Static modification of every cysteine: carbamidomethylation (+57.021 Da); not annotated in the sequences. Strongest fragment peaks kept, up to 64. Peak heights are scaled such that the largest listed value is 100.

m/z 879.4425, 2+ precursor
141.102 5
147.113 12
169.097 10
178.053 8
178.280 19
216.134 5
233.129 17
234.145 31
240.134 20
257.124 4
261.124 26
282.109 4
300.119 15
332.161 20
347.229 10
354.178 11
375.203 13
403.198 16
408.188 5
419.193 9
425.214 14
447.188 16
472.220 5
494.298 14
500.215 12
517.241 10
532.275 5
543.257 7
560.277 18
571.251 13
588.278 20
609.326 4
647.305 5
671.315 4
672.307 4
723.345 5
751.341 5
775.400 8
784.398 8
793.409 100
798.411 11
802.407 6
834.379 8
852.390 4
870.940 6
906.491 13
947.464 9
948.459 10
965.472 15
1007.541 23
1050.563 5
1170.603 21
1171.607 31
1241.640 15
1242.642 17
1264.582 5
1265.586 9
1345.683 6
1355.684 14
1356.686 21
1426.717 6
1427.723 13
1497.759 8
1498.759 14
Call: YPAANAYTIPSDFISK, probability 0.98
Mods: none
Chemical formula: C82H120N18O25
Mass error: +1.8 ppm
Taxon: Homo sapiens
Marked peaks:
* 793.409 = y7+
* 234.145 = y2+
* 261.124 = b2+
* 1007.541 = y9+
* 1170.603 = y10+
* 1356.686 = y12+ isotope
* 588.278 = b6+
* 332.161 = b3+
* 240.134 = internal-PAA
* 1242.642 = y11+ isotope
* 233.129 = a2+
* 447.188 = internal-PSDF
* 403.198 = b4+
* 965.472 = b9+
* 300.119 = internal-PSD
* 1241.640 = y11+
* 1498.759 = y14+ isotope
* 425.214 = internal-PAANA
* 494.298 = y4+
* 1355.684 = y12+
* 571.251 = b6-NH3+
* 375.203 = a4+
* 906.491 = y8+
* 500.215 = b5-NH3+
* 147.113 = y1+
* 354.178 = internal-PAAN
* 169.097 = internal-PA
* 517.241 = b5+
* 948.459 = b9-H2O+ isotope
* 347.229 = y3+
* 947.464 = b9-H2O+
* 1497.759 = y14+
* 834.379 = b8-H2O+
* 775.400 = y7-H2O+
* 1426.717 = y13+
* 216.134 = y2-H2O+
* 1264.582 = b12+
* 647.305 = internal-PSDFIS
* 141.102 = internal-PA-CO
* 751.341 = b7+
* 723.345 = a7+
* 852.390 = b8+
* 282.109 = internal-PSD-H2O
* 257.124 = internal-AAN
* 609.326 = y5+

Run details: Organisms in this study: Homo sapiens and Mus musculus. Sample conditions: genotype: JMJD5 catalytically dead mutant. Enzyme used for proteolysis: trypsin. Instrument: Orbitrap Fusion Lumos; fragmentation: HCD.